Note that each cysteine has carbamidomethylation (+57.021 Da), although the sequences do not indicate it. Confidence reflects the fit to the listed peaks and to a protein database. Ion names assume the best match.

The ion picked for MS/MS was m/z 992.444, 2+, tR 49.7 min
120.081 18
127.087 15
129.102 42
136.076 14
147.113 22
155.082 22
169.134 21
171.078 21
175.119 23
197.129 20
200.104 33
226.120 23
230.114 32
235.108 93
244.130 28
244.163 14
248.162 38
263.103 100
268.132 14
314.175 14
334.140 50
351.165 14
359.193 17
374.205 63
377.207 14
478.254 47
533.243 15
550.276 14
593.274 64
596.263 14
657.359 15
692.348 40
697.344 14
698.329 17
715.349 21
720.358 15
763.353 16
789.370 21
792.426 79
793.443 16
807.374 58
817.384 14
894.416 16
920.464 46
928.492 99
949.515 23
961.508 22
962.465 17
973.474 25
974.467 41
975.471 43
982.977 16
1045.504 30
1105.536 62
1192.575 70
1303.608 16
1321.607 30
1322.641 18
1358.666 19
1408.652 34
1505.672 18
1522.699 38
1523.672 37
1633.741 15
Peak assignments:
b2	263.103
a2	235.108
y11	1192.575
y5	593.274
y10	1105.536
y7	807.374
b3	334.140
y4	478.254
y8	920.464
y1-H2O	129.102
y6	692.348
y14	1522.699
y2	248.162
y13	1408.652
internal AQ	200.104
y12	1321.607
y1	147.113
y7-H2O	789.370
y14-NH3	1505.672
immonium F	120.081
y3-H2O	359.193
y12-H2O	1303.608
y15-NH3	1633.741
y3	377.207
Proposed peptides:
1. DFAQNSESGQLDVDTETK [very high, 99%]
Elemental formula: C81H126N22O36 | Calculated mass: 1982.8705 Da | Intensity explained: 50% | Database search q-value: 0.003

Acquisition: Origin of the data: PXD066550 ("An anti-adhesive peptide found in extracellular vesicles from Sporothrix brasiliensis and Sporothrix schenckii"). The sample was obtained from Sporothrix sp. Digestion: trypsin. Instrument: Orbitrap Exploris 480, HCD.